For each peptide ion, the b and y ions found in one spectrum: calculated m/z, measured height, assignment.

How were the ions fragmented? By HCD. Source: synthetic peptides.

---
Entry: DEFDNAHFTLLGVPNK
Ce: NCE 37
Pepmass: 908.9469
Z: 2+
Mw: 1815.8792
msms:
  147.113: 110  # y1
  245.077: 200  # b2
  261.156: 400  # y2
  358.208: 999  # y3
  457.277: 20  # y4
  507.172: 20  # b4
  514.298: 70  # y5
  692.252: 150  # b6
  829.311: 280  # b7
  976.380: 170  # b8
  988.583: 30  # y9
  1077.427: 210  # b9
  1190.511: 130  # b10
  1303.595: 30  # b11
  1360.617: 140  # b12

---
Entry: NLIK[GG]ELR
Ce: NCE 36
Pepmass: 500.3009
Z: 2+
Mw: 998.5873
msms:
  175.119: 170  # y1
  228.134: 270  # b2
  288.203: 280  # y2
  330.195: 20  # y4++
  341.218: 80  # b3
  386.737: 100  # y5++
  417.246: 240  # y3
  443.279: 30  # y6++
  659.383: 919  # y4
  772.468: 999  # y5
  885.552: 70  # y6

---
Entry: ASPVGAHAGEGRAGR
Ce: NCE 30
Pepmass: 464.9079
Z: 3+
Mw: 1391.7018
msms:
  159.076: 70  # b2
  258.654: 90  # y5++
  351.686: 20  # y7++
  387.204: 60  # y8++
  412.219: 949  # b5
  455.734: 140  # y9++
  491.252: 80  # y10++
  516.300: 20  # y5
  519.763: 999  # y11++
  569.297: 390  # y12++
  617.824: 470  # y13++
  661.340: 20  # y14++
  702.364: 20  # y7

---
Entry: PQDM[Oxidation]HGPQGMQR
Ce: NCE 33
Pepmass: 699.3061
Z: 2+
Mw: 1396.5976
msms:
  175.119: 190  # y1
  226.119: 210  # b2
  303.178: 80  # y2
  341.146: 400  # b3
  455.719: 60  # y8++
  488.181: 170  # b4
  491.239: 150  # y4
  529.237: 130  # y9++
  586.750: 180  # y10++
  619.298: 130  # y5
  625.240: 150  # b5
  650.780: 120  # y11++
  682.261: 170  # b6
  716.351: 430  # y6
  773.372: 999  # y7
  910.431: 390  # y8
  1057.467: 130  # y9
  1172.494: 70  # y10

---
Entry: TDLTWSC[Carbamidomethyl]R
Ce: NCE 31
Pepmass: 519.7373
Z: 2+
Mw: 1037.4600
msms:
  175.119: 90  # y1
  217.082: 509  # b2
  304.634: 20  # y4++
  330.166: 150  # b3
  335.150: 40  # y2
  355.158: 30  # y5++
  411.700: 10  # y6++
  422.182: 380  # y3
  431.214: 50  # b4
  608.261: 849  # y4
  709.309: 999  # y5
  822.393: 509  # y6
  937.420: 120  # y7

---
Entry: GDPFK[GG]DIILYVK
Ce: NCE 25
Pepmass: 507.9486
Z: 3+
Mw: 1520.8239
msms:
  147.113: 50  # y1
  173.056: 230  # b2
  205.126: 10  # y3++
  246.181: 50  # y2
  261.668: 40  # y4++
  270.108: 10  # b3
  318.210: 70  # y5++
  330.161: 30  # b5++
  374.752: 10  # y6++
  387.674: 30  # b6++
  409.245: 180  # y3
  417.177: 30  # b4
  444.217: 50  # b7++
  500.759: 20  # b8++
  522.329: 539  # y4
  553.334: 40  # y8++
  626.869: 50  # y9++
  635.413: 609  # y5
  659.315: 40  # b5
  675.395: 999  # y10++
  688.366: 10  # b11++
  748.497: 50  # y6
  774.342: 210  # b6
  863.524: 90  # y7
  887.426: 180  # b7
  1000.510: 30  # b8
  1105.662: 20  # y8

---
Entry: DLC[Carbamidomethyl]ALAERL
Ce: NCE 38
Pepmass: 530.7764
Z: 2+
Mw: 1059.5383
msms:
  132.102: 71  # y1
  229.118: 268  # b2
  288.203: 196  # y2
  389.149: 214  # b3
  417.246: 196  # y3
  460.186: 54  # b4
  488.283: 999  # y4
  601.367: 910  # y5
  672.404: 963  # y6
  832.435: 749  # y7

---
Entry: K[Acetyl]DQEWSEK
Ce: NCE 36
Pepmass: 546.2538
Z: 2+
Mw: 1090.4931
msms:
  147.113: 529  # y1
  276.155: 260  # y2
  286.140: 569  # b2
  363.187: 999  # y3
  414.198: 320  # b3
  543.241: 170  # b4
  549.267: 709  # y4
  678.309: 340  # y5
  729.320: 30  # b5
  806.368: 380  # y6
  816.352: 30  # b6
  921.395: 829  # y7

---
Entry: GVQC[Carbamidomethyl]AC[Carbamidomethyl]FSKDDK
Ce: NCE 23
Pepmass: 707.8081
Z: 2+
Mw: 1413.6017
msms:
  147.113: 180  # y1
  157.097: 60  # b2
  262.140: 599  # y2
  285.156: 310  # b3
  377.167: 150  # y3
  445.186: 60  # b4
  516.224: 60  # b5
  565.734: 80  # y9++
  592.294: 210  # y5
  629.763: 999  # y10++
  679.297: 60  # y11++
  739.362: 160  # y6
  823.323: 80  # b7
  899.393: 420  # y7
  970.430: 350  # y8
  1130.460: 579  # y9
  1153.476: 470  # b10
  1258.519: 70  # y10
  1268.503: 210  # b11

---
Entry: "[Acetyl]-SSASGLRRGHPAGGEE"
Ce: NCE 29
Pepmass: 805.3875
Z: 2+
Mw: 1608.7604
msms:
  391.146: 20  # y4
  526.273: 150  # b10++
  533.263: 40  # y10++
  559.236: 410  # y6
  574.800: 30  # b11++
  610.318: 100  # b12++
  618.316: 30  # y12++
  638.829: 70  # b13++
  661.832: 40  # y13++
  667.340: 60  # b14++
  696.295: 60  # y7
  701.358: 80  # b7
  731.861: 659  # b15++
  740.866: 999  # y15++
  753.316: 110  # y8
  857.459: 100  # b8
  909.417: 50  # y9
  914.480: 50  # b9
  1051.539: 70  # b10

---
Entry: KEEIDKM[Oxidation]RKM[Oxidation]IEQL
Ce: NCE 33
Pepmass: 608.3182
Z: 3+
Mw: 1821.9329
msms:
  132.102: 999  # y1
  258.145: 143  # b2
  260.160: 357  # y2
  387.187: 143  # b3
  500.271: 71  # b4
  587.816: 71  # b9++
  604.828: 357  # y9++
  615.298: 500  # b5
  662.342: 143  # y10++
  717.876: 285  # b11++
  718.884: 428  # y11++
  743.393: 214  # b6
  782.397: 642  # b12++
  783.405: 571  # y12++
  846.426: 285  # b13++
  847.926: 571  # y13++

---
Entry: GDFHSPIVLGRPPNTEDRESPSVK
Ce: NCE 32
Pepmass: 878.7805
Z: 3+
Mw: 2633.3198
msms:
  147.113: 21  # y1
  430.266: 11  # y4
  457.183: 150  # b4
  517.298: 11  # y5
  544.215: 279  # b5
  590.317: 21  # b11++
  728.357: 21  # y13++
  802.442: 75  # y7
  834.919: 64  # y15++
  853.420: 21  # b8
  891.461: 64  # y16++
  917.469: 21  # y8
  940.995: 54  # y17++
  997.537: 32  # y18++
  1046.063: 999  # y19++
  1059.522: 11  # b19++
  1089.579: 516  # y20++
  1158.109: 32  # y21++
  1455.707: 43  # y13

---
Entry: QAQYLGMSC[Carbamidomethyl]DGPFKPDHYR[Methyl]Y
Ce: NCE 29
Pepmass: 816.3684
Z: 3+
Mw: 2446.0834
msms:
  200.103: 80  # b2
  328.162: 110  # b3
  496.751: 20  # y7++
  647.322: 270  # y10++
  652.320: 130  # y4
  784.851: 20  # y12++
  828.367: 220  # y13++
  864.400: 280  # y6
  893.887: 130  # y14++
  922.398: 999  # y15++
  978.940: 490  # y16++
  1060.472: 360  # y17++
  1124.501: 150  # y18++
  1293.637: 90  # y10